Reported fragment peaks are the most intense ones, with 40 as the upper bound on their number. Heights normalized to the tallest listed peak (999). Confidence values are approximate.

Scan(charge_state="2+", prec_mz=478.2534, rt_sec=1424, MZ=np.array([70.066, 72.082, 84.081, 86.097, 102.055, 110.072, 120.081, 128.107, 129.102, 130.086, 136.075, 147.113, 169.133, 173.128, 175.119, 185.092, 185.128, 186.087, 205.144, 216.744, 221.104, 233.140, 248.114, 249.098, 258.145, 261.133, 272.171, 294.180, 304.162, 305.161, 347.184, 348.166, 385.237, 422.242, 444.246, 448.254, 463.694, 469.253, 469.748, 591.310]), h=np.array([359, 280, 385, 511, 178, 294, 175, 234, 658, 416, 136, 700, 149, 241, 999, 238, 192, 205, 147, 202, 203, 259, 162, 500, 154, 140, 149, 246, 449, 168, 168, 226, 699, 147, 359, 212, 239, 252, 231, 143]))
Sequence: QHVFPAEK
Certainty: confident
Modifications: none
Molecular formula: C44H66N12O12
Calculated monoisotopic mass: 954.4923 Da
Mass error: -0.1 ppm
Source protein: Acyl-CoA dehydrogenase family member 11 (Acad11, Q80XL6)
Position in protein: 391-398
Protein's organism: Mus musculus
Peaks accounted for:
147.113 → y1
444.246 → y4
591.310 → y5
305.161 → b5++
129.102 → y1-H2O
130.086 → y1-NH3
258.145 → y2-H2O
248.114 → b2-H2O
249.098 → b2-NH3
347.184 → b3-H2O
348.166 → b3-NH3
469.253 → p-H2O++
469.748 → p-NH3++
70.066 → immonium P
72.082 → immonium V
84.081 → immonium K-NH3
102.055 → immonium E
110.072 → immonium H
120.081 → immonium F

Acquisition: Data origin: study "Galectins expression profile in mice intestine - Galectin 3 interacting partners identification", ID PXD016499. Taxon: Mus musculus. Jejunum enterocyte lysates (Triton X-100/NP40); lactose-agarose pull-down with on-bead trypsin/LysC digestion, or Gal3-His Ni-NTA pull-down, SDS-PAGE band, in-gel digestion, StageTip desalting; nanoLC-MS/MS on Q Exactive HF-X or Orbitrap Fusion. Sample details: strain: C57BL/6; material: jejunum enterocytes. The proteins underwent trypsin digestion. Fragmentation technique: HCD.